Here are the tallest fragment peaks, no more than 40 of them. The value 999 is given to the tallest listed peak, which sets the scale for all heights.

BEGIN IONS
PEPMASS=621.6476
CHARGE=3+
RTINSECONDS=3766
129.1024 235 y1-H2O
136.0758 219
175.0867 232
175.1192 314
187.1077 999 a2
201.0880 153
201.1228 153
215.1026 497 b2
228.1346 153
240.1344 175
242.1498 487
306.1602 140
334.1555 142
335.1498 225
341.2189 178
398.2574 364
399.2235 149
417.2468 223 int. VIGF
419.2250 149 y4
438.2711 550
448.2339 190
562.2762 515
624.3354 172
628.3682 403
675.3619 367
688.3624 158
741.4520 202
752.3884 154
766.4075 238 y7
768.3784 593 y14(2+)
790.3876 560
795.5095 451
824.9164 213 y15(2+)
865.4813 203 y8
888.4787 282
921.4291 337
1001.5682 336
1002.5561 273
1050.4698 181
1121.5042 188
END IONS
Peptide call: DVIGFN[+0.9840]DVHVFTVSQGK - 80%; alternatively other - 20%
Observed mass: 1861.921 Da

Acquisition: Organism(s): Psylliodes chrysocephalus. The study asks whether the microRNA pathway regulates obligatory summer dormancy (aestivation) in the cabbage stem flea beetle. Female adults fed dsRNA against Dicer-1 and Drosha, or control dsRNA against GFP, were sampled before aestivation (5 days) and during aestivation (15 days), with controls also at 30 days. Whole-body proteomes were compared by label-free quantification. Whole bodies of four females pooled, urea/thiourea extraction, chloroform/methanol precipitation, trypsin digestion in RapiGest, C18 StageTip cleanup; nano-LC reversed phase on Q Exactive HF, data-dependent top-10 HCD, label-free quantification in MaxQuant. Conditions of this sample: material: whole body, adult females (pool of 4). Protease for the digest: trypsin. These are HCD spectra.